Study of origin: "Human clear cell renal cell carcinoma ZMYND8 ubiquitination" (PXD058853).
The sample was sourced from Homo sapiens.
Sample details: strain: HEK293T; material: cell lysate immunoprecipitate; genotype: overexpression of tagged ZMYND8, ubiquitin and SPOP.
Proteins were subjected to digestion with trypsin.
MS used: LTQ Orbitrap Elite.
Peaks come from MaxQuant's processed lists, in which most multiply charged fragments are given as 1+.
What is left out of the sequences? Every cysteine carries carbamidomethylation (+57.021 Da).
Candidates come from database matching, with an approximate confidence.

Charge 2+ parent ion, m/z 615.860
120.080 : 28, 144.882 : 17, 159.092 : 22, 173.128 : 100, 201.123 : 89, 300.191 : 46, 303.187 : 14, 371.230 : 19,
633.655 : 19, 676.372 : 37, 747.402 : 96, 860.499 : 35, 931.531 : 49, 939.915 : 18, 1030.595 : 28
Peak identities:
mz,ion
676.37,y6
747.40,y7 +A
860.50,y8 +I
931.53,y9 +A
1030.60,y10 +V
201.12,b2 +SL
300.19,b3 +V
371.23,b4 +A
173.13,a2
Candidates, best first: {"SLVAIAGLMEVK": "90%"}
Modified residues: none
Elemental formula: C55H99N13O16S
Monoisotopic mass: 1229.7053 Da
Intensity explained: 81%
Backbone bonds with an ion: 5 of 11
Observed mass: 1229.705 Da
Termini: one end was not made by the enzyme